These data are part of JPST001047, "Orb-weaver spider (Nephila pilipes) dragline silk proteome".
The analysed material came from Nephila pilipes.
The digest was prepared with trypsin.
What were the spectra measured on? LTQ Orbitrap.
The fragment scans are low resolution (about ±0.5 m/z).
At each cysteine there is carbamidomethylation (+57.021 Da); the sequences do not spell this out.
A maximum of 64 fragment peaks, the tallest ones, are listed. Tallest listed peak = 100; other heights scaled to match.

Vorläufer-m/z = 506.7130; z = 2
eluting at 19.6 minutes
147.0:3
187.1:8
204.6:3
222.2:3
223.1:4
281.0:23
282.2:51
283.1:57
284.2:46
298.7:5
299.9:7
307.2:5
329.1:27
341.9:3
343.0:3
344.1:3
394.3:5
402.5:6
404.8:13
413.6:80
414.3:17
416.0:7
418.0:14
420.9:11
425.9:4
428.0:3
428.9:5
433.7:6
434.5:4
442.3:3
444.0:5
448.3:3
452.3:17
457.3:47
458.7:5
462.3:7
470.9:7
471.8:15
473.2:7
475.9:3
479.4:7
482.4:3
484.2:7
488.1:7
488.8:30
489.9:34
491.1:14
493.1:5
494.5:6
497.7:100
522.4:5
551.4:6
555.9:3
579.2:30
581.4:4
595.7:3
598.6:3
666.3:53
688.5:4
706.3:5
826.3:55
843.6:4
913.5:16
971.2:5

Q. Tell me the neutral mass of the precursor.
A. 1011.411 Da [(m/z − 1.00728) × 2].

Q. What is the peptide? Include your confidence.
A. VSCSGTNCK, probability 99%

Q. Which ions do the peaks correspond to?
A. 497.7 -> parent-18^2+ | 413.6 -> y7^2+ | 826.3 -> y7 | 666.3 -> y6 | 457.3 -> y8^2+ | 579.2 -> y5 | 329.1 -> b3-18 | 281.0 -> y5-18^2+ | 913.5 -> y8 | 404.8 -> y7-18^2+ | 187.1 -> b2 | 473.2 -> b5-18 | 706.3 -> b7 | 307.2 -> y2 | 147.0 -> y1

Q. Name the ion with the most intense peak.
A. The annotation at m/z 497.7 is parent-18^2+, which stands for the whole peptide after loss of water.

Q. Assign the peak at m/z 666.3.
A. The ion observed at m/z 666.3 is y6. It represents the last 6 residues (SGTNCK), charge 1+.

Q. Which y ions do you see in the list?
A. y1, y2, y5, y6, y7 and y8.